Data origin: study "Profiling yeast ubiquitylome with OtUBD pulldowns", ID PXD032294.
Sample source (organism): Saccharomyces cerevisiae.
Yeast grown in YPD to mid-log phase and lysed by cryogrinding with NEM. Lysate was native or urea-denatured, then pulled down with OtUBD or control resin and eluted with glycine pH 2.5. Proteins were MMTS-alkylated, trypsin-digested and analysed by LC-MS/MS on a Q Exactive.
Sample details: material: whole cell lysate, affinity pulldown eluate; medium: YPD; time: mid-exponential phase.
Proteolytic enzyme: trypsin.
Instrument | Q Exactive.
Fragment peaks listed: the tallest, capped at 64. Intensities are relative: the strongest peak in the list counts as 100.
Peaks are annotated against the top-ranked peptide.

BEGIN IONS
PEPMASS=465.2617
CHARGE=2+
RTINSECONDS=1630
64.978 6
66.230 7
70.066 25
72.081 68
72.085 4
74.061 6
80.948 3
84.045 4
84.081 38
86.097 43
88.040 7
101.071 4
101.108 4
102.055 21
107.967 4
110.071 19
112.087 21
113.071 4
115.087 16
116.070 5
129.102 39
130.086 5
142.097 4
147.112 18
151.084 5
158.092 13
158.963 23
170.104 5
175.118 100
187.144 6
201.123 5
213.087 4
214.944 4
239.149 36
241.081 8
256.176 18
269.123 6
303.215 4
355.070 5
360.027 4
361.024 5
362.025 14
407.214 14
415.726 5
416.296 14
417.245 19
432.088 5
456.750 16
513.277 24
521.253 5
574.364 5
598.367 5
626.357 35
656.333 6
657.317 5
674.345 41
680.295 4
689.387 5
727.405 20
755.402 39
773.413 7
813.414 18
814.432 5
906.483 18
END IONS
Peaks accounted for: 175.12 -> y1 +R; 417.25 -> y3 +LE; 674.35 -> y5 +QE; 415.73 -> y6++ +R; 256.18 -> b2 +VR; 513.28 -> b4 +QE; 626.36 -> b5 +L; 755.40 -> b6 +E; 158.09 -> y1-NH3; 656.33 -> y5-H2O; 657.32 -> y5-NH3; 813.41 -> y6-NH3; 407.21 -> y6-NH3++; 239.15 -> b2-NH3; 598.37 -> a5; 727.41 -> a6; 456.75 -> precursor-NH3++; 72.08 -> imm(V); 84.05 -> imm(E-H2O); 86.10 -> imm(L/I); 101.07 -> imm(Q); 102.06 -> imm(E); 112.09 -> imm(R-NH3)
Likeliest peptide: VRQELER
Estimated probability: 98%
Mods: none; Error: -0.2 ppm; Matched intensity: 60%; Cleavages seen: 5 of 6; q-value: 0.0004; Organism: Saccharomyces cerevisiae; Precursor neutral mass: 928.509 Da; Order not fixed by the main ion series: Q3-E4